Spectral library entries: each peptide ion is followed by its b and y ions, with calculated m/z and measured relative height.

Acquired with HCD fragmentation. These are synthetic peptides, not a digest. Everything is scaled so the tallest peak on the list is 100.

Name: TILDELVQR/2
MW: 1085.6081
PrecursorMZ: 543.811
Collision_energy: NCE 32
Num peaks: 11
175.119 7 y1
215.139 45 b2
303.178 6 y2
328.223 2 b3
402.246 10 y3
436.745 1 y7++
443.250 2 b4
515.330 13 y4
644.373 27 y5
759.400 42 y6
872.484 100 y7

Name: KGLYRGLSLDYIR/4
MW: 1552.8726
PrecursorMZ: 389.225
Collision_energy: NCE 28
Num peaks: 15
175.119 60 y1
226.137 8 y3++
288.203 75 y2
309.690 2 b5++
338.200 6 b6++
394.742 14 b7++
438.259 81 b8++
451.266 100 y3
494.801 22 b9++
552.314 22 b10++
566.293 65 y4
690.388 4 b12++
788.478 2 b7
875.510 8 b8
1103.621 2 b10

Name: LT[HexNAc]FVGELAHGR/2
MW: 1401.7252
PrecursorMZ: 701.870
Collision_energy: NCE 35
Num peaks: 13
175.119 6 y1
232.140 10 y2
369.199 14 y3
370.196 6 y7++
419.730 9 y8++
440.236 18 y4
493.264 10 y9++
553.320 33 y5
682.363 13 y6
721.377 2 b5
739.385 100 y7
838.453 46 y8
985.521 40 y9

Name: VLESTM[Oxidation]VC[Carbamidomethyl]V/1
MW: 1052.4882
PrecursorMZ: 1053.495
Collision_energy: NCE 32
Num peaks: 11
213.160 54 b2
278.117 100 y2
342.202 31 b3
377.185 40 y3
429.234 17 b4
524.221 29 y4
530.282 35 b5
625.268 8 y5
677.317 68 b6
776.386 24 b7
954.427 3 y8

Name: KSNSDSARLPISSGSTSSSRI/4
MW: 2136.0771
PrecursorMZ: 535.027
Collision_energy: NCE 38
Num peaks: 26
132.102 8 y1
216.134 3 b2
231.637 3 y4++
288.203 7 y2
375.235 27 y3
417.209 3 b4
423.707 34 b8++
462.267 93 y4
480.249 92 b9++
528.775 36 b10++
530.269 3 b16+++
532.236 8 b5
549.299 100 y5
585.317 43 b11++
588.290 3 b18+++
628.833 19 b12++
650.347 30 y6
669.335 3 b20+++
672.349 4 b13++
700.860 17 b14++
737.379 10 y7
744.376 7 b15++
794.400 10 y8
846.406 8 b8
881.432 4 y9
959.490 3 b9

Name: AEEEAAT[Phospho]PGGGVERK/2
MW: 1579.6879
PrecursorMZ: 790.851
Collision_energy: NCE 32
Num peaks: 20
147.113 2 y1
201.087 21 b2
303.214 7 y2
330.130 19 b3
400.225 4 y8++
432.257 2 y3
459.172 13 b4
530.209 12 b5
561.769 5 y11++
588.346 3 y5
601.246 5 b6
626.290 2 y12++
645.368 7 y6
690.811 4 y13++
702.389 8 y7
799.442 100 y8
980.456 4 y9
1051.493 10 y10
1122.530 6 y11
1251.573 2 y12

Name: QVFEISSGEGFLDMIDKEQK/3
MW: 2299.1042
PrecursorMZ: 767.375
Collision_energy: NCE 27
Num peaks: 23
147.113 4 y1
228.134 19 b2
275.171 5 y2
375.203 6 b3
446.234 3 y7++
504.245 7 b4
532.309 9 y4
560.289 4 y9++
617.329 3 b5
647.336 7 y5
662.334 10 y11++
755.366 22 y13++
760.420 5 y6
798.882 23 y14++
842.398 100 y15++
891.460 8 y7
898.940 54 y16++
963.462 31 y17++
1006.487 13 y8
1036.996 78 y18++
1086.530 3 y19++
1119.571 9 y9
1323.661 5 y11

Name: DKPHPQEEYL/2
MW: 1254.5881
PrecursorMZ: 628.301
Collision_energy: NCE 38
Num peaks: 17
132.102 69 y1
244.129 18 b2
295.165 67 y2
341.182 4 b3
352.180 10 b6++
416.701 16 b7++
424.208 3 y3
478.241 100 b4
481.222 18 b8++
575.294 4 b5
703.352 12 b6
778.362 18 y6
832.395 23 b7
915.421 4 y7
961.437 63 b8
1012.473 5 y8
1124.501 11 b9

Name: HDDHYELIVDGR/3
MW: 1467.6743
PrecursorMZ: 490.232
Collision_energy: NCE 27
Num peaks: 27
175.119 2 y1
223.622 1 y4++
232.140 46 y2
253.093 14 b2
280.164 3 y5++
334.625 22 b5++
347.167 18 y3
368.120 6 b3
399.146 100 b6++
446.236 59 y4
455.688 70 b7++
482.759 2 y8++
505.179 44 b4
512.230 10 b8++
551.288 2 y9++
559.320 46 y5
561.764 2 b9++
608.801 2 y10++
619.278 4 b10++
666.315 5 y11++
668.242 5 b5
672.404 38 y6
797.285 14 b6
801.446 19 y7
910.369 13 b7
964.510 3 y8
1023.453 2 b8